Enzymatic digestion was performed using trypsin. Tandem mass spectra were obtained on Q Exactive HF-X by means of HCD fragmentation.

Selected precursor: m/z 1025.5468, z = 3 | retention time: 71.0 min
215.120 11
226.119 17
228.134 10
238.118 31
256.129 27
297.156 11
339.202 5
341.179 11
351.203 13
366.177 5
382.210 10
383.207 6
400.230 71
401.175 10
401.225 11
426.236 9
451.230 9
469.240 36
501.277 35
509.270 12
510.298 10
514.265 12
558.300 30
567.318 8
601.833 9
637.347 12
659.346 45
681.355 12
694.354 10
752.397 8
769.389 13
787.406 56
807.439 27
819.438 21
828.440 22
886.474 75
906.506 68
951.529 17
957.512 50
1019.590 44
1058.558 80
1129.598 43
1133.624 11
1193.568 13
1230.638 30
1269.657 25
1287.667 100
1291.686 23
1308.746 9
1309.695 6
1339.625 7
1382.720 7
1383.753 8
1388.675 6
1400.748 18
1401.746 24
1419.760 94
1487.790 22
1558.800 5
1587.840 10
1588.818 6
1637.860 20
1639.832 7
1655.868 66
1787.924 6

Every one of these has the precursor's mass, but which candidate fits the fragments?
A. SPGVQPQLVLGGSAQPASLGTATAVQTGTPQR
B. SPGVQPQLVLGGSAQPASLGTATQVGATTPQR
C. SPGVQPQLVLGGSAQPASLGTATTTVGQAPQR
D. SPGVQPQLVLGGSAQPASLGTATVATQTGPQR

The peptide is SPGVQPQLVLGGSAQPASLGTATAVQTGTPQR (A). Looking at matched b and y ions, we get 26 for A, 22 for B, 21 for C and 23 for D.

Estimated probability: 99%
Labelled peaks: 226.119 = internal QP, 228.134 = internal VQ, 238.118 = internal PAS-18, 256.129 = internal PAS, 297.156 = internal AQP, 339.202 = internal PQL, 341.179 = b4, 382.210 = internal PGVQ, 383.207 = y3-17, 400.230 = y3, 426.236 = internal PASLG, 451.230 = b5-18, 469.240 = b5, 501.277 = y4, 558.300 = y5, 659.346 = y6, 694.354 = b7, 769.389 = y7-18, 787.406 = y7, 807.439 = b8, 819.438 = y17-18^2+, 828.440 = y17^2+, 886.474 = y8, 906.506 = b9, 957.512 = y9, 1019.590 = b10, 1058.558 = y10, 1129.598 = y11, 1133.624 = b12, 1230.638 = y12, 1269.657 = y13-18, 1287.667 = y13, 1291.686 = b14, 1400.748 = y14, 1401.746 = b15-18, 1419.760 = b15, 1487.790 = y15, 1558.800 = y16, 1587.840 = b17, 1637.860 = y17-18, 1655.868 = y17